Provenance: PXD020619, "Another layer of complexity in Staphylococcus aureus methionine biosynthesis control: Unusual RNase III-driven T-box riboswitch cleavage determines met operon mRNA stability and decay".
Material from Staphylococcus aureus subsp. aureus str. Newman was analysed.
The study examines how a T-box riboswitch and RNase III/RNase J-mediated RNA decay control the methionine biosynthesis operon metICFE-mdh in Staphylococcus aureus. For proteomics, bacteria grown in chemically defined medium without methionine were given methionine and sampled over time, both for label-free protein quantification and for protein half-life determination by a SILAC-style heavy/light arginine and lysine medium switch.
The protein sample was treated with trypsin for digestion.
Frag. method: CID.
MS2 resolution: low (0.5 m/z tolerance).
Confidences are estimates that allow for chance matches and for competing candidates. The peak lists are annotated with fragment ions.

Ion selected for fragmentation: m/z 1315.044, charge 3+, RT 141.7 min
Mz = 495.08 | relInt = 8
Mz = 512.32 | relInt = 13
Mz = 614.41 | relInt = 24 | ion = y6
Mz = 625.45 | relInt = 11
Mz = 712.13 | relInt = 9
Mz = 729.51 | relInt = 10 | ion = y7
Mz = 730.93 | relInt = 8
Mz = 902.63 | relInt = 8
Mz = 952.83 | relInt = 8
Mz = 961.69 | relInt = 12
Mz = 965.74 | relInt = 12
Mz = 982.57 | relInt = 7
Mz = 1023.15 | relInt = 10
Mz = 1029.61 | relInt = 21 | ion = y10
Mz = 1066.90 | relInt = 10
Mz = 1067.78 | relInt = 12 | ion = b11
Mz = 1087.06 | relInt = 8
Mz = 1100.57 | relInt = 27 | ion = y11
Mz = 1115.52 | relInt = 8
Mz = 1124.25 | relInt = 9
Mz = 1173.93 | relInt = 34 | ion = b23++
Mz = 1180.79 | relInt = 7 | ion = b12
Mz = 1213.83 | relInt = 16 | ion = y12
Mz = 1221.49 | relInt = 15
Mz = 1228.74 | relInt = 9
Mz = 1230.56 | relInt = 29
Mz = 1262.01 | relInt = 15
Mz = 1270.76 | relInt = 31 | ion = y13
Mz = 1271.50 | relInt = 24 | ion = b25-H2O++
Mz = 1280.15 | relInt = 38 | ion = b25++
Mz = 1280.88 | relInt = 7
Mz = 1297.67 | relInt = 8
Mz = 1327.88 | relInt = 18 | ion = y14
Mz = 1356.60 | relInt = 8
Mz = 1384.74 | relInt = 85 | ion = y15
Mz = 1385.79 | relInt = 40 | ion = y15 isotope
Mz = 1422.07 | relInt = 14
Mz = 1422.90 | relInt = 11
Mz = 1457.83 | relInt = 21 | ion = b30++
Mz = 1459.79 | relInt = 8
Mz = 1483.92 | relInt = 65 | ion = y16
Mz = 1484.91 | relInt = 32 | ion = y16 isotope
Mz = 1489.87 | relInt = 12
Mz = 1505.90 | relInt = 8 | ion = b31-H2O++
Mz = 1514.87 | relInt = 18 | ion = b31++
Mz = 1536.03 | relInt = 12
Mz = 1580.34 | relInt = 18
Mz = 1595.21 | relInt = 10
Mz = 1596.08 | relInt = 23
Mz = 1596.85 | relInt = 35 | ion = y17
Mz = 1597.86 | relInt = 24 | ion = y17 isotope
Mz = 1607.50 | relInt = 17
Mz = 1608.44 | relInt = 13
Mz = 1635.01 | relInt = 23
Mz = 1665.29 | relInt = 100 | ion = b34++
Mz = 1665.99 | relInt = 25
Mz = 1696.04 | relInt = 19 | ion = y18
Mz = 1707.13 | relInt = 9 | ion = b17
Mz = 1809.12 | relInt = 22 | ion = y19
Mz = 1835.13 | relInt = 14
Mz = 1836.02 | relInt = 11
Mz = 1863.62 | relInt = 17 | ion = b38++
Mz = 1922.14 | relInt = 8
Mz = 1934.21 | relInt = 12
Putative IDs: {"VAVAGGIK(cm)PDTIKDIVAESPDLVIVGGGIANADDPVEAAK": "30%"}
Precursor neutral mass: 3942.110 Da